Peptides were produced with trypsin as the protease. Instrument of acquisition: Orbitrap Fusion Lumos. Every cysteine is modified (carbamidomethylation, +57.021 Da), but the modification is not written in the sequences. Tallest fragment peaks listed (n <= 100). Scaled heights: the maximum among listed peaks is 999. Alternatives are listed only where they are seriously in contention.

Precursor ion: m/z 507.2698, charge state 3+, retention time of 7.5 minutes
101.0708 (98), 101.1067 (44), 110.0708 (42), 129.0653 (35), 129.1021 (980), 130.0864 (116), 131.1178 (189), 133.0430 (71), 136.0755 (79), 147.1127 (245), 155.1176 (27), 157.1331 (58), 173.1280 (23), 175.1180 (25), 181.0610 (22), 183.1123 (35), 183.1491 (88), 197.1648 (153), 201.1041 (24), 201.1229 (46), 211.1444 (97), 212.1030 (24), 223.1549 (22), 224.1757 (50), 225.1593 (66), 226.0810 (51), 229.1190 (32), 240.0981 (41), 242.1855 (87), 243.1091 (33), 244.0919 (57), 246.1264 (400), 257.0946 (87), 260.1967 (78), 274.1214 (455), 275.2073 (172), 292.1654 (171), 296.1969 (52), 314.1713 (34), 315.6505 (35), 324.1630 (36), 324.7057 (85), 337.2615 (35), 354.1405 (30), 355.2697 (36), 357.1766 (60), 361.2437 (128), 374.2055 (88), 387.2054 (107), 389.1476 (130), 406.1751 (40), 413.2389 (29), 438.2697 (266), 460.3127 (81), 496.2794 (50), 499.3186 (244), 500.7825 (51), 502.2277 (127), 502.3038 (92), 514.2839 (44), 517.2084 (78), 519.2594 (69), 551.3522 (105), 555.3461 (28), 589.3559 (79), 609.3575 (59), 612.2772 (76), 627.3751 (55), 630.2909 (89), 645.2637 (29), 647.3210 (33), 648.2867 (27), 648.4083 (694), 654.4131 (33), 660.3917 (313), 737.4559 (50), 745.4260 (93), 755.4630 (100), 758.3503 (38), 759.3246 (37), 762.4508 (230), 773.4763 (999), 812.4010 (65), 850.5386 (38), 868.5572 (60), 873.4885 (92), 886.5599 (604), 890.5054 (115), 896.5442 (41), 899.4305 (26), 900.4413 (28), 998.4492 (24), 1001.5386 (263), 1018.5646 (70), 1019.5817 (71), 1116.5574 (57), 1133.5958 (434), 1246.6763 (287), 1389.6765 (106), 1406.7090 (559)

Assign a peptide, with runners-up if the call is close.
ICLDQQNPLYKK - high, 99%

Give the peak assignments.
y1-18: 129.1021
y5: 648.4083
y11: 1406.7090
b2: 274.1214
y9: 1133.5958
a2: 246.1264
y10: 1246.6763
y3: 438.2697
y8-17: 1001.5386
y1: 147.1127
y6: 762.4508
y2: 275.2073
YK internal: 292.1654
CLD internal: 389.1476
b4: 502.2277
y1-17: 130.0864
y7: 890.5054
b3: 387.2054
y11-17: 1389.6765
y4: 551.3522
immonium Q: 101.0708
PL internal: 211.1444
y6-17: 745.4260
PLYK internal: 502.3038
y7-17: 873.4885
b5: 630.2909
PLY internal: 374.2055
PL-28 internal: 183.1491
y5^2: 324.7057
immonium Y: 136.0755
CLDQ internal: 517.2084
b5-18: 612.2772
immonium C(cam): 133.0430
y8: 1018.5646
LDQ internal: 357.1766
y9-17: 1116.5574
DQ internal: 244.0919
LD-28 internal: 201.1229
immonium K: 101.1067
b6: 758.3503
QN internal: 243.1091
LD internal: 229.1190
NP internal: 212.1030

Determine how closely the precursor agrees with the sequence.
The m/z should be 507.2694 in theory, so the error is +0.7 ppm.

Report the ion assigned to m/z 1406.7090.
The peak at m/z 1406.7090 belongs to y11, i.e. the last 11 residues (CLDQQNPLYKK), charge 1+.

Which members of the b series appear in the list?
b2, b3, b4, b5 and b6.